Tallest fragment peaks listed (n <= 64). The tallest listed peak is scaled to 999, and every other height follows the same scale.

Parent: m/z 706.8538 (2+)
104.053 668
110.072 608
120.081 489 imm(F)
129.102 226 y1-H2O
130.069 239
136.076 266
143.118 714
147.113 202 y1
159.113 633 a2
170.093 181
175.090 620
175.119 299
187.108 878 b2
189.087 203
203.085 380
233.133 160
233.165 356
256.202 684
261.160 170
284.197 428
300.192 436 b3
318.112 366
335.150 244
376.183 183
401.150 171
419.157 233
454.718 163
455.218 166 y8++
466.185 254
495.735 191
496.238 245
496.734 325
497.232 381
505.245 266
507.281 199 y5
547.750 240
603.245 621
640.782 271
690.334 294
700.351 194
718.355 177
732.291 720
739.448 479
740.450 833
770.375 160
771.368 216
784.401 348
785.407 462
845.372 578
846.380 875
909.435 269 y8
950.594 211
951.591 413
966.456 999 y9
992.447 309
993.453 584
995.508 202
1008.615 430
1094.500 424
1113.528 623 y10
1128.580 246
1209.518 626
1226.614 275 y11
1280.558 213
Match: SVLFGC(+57.02)ELTASTK
Chance of being right: 90%
Alternatives: nothing close
Modifications: carbamidomethylation on C6 | Calculated monoisotopic mass: 1411.7017 Da | Precursor mass error: -6.1 ppm | Bond coverage: 6 of 12 | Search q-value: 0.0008 | From protein: Nucleophosmin/nucleoplasmin 3 (NPM3, A0A8V0ZN24) | Protein's organism: Gallus gallus

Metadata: Sample details: organism: Gallus gallus; fraction: high-pH fraction 7. Cleaved with trypsin. Instrument: Q Exactive (fragmentation by HCD).